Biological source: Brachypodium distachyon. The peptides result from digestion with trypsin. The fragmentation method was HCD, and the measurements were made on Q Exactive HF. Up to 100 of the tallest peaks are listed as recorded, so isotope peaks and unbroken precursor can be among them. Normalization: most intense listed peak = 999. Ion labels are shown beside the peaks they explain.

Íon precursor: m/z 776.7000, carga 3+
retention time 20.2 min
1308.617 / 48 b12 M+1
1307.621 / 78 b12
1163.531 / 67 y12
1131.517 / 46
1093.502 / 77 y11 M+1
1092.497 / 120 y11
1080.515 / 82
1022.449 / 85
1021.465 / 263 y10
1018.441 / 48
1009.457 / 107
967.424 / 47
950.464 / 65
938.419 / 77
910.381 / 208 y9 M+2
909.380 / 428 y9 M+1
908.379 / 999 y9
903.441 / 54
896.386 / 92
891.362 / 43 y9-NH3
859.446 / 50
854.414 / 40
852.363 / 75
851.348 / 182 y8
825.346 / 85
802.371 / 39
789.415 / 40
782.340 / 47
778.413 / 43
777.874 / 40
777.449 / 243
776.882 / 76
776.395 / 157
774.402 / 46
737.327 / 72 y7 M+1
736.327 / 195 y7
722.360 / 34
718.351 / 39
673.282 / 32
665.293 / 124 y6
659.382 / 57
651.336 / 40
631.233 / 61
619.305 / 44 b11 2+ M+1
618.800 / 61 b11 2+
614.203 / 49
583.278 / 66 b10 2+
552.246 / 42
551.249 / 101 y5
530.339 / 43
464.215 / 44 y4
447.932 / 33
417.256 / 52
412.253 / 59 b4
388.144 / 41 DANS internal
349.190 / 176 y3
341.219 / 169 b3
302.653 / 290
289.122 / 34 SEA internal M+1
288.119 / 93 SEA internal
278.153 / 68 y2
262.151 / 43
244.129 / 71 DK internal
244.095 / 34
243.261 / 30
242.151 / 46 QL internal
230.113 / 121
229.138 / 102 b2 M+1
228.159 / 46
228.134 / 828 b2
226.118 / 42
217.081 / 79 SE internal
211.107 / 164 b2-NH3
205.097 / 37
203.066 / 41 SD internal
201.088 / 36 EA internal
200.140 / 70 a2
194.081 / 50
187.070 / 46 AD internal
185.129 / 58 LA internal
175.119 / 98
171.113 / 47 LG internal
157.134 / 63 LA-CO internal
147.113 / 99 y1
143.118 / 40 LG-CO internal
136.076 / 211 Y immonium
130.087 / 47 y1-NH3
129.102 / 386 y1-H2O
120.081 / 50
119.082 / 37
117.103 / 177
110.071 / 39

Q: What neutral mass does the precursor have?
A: 2327.078 Da. Working: subtract the proton mass 1.00728 from the m/z, then multiply by 3.

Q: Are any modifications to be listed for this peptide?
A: None to report.

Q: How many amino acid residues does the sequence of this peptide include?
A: It contains 22 residues.

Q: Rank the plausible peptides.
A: VQLADKYMSEAALGDANSDAMK
Confidence: 99%